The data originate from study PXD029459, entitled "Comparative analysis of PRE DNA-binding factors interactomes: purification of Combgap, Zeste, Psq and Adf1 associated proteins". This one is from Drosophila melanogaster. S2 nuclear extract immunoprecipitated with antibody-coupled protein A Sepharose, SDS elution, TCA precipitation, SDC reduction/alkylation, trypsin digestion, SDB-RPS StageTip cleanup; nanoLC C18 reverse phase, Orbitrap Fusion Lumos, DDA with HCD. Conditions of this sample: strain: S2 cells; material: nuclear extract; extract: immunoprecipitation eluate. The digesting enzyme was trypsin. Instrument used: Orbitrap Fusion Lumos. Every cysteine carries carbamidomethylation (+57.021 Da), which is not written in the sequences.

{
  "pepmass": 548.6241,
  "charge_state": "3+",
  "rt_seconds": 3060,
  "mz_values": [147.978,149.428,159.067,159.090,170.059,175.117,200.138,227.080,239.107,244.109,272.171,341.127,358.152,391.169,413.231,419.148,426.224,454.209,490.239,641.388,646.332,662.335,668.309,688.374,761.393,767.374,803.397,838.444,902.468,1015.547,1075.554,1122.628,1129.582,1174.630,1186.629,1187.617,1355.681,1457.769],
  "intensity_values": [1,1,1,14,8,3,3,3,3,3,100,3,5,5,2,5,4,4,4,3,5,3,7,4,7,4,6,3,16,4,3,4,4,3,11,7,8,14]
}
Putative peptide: WGNIVDVVVM[+15.9949]KDPR [confident]
Monoisotopic mass: 1642.8501 Da | Error: +0.2 ppm | Share of listed intensity explained: 62% | Bonds covered: 8 of 13 | Neutral mass: 1642.850 Da
Interpreted peaks: [(159.09, "immonium W"), (175.12, "y1"), (244.11, "b2"), (272.17, "y2"), (341.13, "b3-NH3"), (358.15, "b3"), (454.21, "b4-NH3"), (662.34, "y5"), (668.31, "b6-NH3"), (761.39, "y6"), (767.37, "b7-NH3"), (1129.58, "b10"), (1355.68, "b12-NH3"), (1457.77, "y13")]